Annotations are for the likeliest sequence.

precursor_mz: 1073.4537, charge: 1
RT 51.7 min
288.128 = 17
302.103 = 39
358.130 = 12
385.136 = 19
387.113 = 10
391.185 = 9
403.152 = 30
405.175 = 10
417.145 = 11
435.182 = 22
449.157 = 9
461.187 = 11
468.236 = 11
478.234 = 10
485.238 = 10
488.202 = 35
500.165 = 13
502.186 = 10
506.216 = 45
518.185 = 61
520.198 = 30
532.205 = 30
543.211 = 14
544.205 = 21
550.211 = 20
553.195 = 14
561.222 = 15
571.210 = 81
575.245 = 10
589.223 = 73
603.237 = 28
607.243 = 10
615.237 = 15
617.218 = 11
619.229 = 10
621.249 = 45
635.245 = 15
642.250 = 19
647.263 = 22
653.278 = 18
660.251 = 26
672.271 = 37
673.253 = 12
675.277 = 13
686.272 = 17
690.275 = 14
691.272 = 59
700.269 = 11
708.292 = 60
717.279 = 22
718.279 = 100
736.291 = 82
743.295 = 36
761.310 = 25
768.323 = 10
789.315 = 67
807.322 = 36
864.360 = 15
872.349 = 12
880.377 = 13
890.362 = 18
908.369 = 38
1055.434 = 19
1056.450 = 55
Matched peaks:
* 485.238 = y4
* 288.128 = b2
* 403.152 = b3
* 518.185 = b4
* 589.223 = b5
* 736.291 = b6
* 807.322 = b7
* 908.369 = b8
* 653.278 = y6-H2O
* 768.323 = y7-H2O
* 500.165 = b4-H2O
* 571.210 = b5-H2O
* 718.279 = b6-H2O
* 789.315 = b7-H2O
* 890.362 = b8-H2O
* 561.222 = a5
* 708.292 = a6
* 880.377 = a8
* 1055.434 = precursor-H2O
* 1056.450 = precursor-NH3
* 405.175 = int(DAFA)
* 449.157 = int(DDAF)
Proposed peptides:
* TWDDAFATF (99%)
PTMs: none
Theoretical neutral mass: 1072.4502 Da
Source protein: Leucine-rich repeat-containing protein 45 (LRRC45, Q96CN5)
Location: 128-136
Order not fixed by the main ion series: T1-W2

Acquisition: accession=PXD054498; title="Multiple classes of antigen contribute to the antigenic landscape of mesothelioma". The sample comes from Homo sapiens. Pleural effusion cells lysed; HLA class I complexes immunoprecipitated with W6/32 on Protein A resin, eluted with 10% acetic acid, filtered through a 5 kDa cutoff; Evosep One Whisper 20 SPD, timsTOF Pro 2 DDA with iRT peptides. Experimental condition: material: pleural effusion cells; clinical group: epithelioid malignant pleural mesothelioma; extract: HLA class I peptides (W6/32 immunoprecipitation). Digestion protocol: none (no protease). Run on Bruker Daltonics timsTOF series.